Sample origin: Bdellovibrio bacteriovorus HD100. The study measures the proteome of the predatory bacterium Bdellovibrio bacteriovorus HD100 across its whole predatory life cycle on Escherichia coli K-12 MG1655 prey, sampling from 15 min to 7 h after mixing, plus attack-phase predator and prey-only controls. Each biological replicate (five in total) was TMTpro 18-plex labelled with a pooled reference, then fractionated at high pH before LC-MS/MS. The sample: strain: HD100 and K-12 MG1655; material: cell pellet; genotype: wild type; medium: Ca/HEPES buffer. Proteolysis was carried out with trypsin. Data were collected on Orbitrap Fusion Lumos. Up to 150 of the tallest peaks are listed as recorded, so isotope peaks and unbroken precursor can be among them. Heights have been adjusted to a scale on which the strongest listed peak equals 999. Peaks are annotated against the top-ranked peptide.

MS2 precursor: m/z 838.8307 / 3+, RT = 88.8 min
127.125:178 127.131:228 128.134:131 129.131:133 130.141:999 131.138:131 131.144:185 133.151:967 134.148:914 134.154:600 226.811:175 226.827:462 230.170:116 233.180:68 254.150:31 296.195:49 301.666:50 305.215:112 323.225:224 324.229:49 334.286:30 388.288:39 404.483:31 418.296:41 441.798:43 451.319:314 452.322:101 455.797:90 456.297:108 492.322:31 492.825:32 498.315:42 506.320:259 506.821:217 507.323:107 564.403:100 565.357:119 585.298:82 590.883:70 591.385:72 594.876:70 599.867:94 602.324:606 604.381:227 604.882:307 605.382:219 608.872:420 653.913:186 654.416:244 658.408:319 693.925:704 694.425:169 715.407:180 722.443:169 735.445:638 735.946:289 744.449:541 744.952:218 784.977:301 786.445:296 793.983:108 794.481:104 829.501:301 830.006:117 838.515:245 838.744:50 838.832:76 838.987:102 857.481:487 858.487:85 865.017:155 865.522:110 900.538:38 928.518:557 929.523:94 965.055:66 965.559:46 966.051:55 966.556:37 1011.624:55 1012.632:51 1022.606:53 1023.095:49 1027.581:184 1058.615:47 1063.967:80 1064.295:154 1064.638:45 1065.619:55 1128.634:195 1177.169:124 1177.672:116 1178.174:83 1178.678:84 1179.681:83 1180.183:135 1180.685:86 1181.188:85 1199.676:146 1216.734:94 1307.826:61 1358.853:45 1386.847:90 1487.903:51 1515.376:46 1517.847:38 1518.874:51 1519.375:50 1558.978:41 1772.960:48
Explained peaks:
m/z 130.141: tag reporter
m/z 133.151: tag reporter
m/z 134.148: tag reporter
m/z 693.925: b10^2
m/z 735.445: b11-H2O^2
m/z 602.324: y6
m/z 134.154: tag reporter
m/z 928.518: y10
m/z 744.449: b11^2
m/z 857.481: y9
m/z 608.872: b8^2
m/z 658.408: b9^2
m/z 784.977: b12-H2O^2
m/z 829.501: b13^2
m/z 786.445: y8
m/z 735.946: b11-H2O^2 13C
m/z 506.320: b6-NH3^2
m/z 127.131: tag reporter
m/z 744.952: b11^2 13C
m/z 506.821: b6-NH3^2 13C
m/z 1128.634: y12
m/z 131.144: tag reporter
m/z 1027.581: y11
m/z 715.407: y7
m/z 127.125: tag reporter
m/z 694.425: b10^2 13C
m/z 865.017: b14^2
m/z 1199.676: y13
m/z 129.131: tag reporter
m/z 131.138: tag reporter
m/z 128.134: tag reporter
m/z 565.357: b7^2
m/z 830.006: b13^2 13C
m/z 305.215: tag ion
m/z 865.522: b14^2 13C
m/z 793.983: b12^2
m/z 507.323: b6-NH3^2 13C2
m/z 794.481: b12^2 13C
m/z 1216.734: b8
m/z 929.523: y10 13C
m/z 599.867: b8-H2O^2
m/z 1386.847: b10
m/z 858.487: y9 13C
m/z 585.298: y6-NH3
m/z 838.832: precursor^3
m/z 1011.624: b6-NH3
m/z 1012.632: b6-NH3 13C
m/z 301.666: y6^2
m/z 324.229: internal-PIL
m/z 1358.853: a10
m/z 418.296: b1
m/z 900.538: b15^2
Top hit: (+304.21)-LRPILMTSVATVAAAIPSATAR
Estimated probability: 0.99
Modified residues: a TMTpro tag on the N-terminus; Cleavages seen: 11 of 21; From protein: Acriflavin resistance protein (acrD, Q6MP63); Position in protein: 966-987; Observed mass: 2513.470 Da